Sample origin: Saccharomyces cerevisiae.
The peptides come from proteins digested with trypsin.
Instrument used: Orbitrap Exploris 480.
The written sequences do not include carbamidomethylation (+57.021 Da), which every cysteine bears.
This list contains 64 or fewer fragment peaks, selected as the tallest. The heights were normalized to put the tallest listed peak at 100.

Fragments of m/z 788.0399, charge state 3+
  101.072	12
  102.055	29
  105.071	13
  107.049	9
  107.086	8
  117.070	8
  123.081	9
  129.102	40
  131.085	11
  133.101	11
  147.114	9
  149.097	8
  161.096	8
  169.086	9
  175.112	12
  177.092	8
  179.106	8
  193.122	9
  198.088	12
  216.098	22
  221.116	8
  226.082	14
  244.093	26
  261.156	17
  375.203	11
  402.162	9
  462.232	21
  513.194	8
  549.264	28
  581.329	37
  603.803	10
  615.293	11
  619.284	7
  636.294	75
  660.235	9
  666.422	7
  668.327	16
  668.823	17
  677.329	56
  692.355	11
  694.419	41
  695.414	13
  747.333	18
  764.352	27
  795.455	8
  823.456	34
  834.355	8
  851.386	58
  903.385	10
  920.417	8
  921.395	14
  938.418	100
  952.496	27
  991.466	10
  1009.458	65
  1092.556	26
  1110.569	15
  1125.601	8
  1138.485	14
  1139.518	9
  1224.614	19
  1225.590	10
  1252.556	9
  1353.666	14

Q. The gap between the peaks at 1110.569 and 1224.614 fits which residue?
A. It works out to 114.045, which fits asparagine (N) (residue mass 114.043).

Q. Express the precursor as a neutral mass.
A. From (m/z − 1.00728) × 3 we get 2361.098 Da.

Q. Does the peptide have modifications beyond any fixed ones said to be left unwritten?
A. Yes. To report: cyclisation to pyroglutamate on the N-terminus.

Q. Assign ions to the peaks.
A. 101.072 = imm. Q, 102.055 = imm. E, 129.102 = y1-18, 147.114 = y1, 198.088 = internal TN-18, 216.098 = internal TN, 226.082 = internal NE-18, 244.093 = internal NE, 261.156 = y2, 375.203 = y3, 402.162 = internal EGTN, 462.232 = y4, 549.264 = y5, 581.329 = b5, 603.803 = b11-18^2+, 636.294 = y6, 666.422 = a6, 668.327 = b12-18^2+, 668.823 = b12-17^2+, 677.329 = b12^2+, 694.419 = b6, 747.333 = y7-17, 764.352 = y7, 823.456 = b7, 834.355 = y8-17, 851.386 = y8, 920.417 = y9-18, 921.395 = y9-17, 938.418 = y9, 952.496 = b8, 1009.458 = y10, 1092.556 = b10-18, 1110.569 = b10, 1138.485 = y11, 1224.614 = b11, 1252.556 = y12, 1353.666 = b12

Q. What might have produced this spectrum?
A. [-17.0265]-QLIKDIEEGTNEASSQSSSNNK - firm

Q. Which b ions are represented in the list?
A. b5, b6, b7, b8, b10, b11 and b12.

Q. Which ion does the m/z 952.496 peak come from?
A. The peak at m/z 952.496 is the ion b8, which here means the first 8 residues (QLIKDIEE), charge 1+.

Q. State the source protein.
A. Large ribosomal subunit protein mL50 (MRPL13, Q02204), residues 60 to 81.

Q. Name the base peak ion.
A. The signal at m/z 938.418 corresponds to y9, namely the last 9 residues (SSQSSSNNK), charge 1+.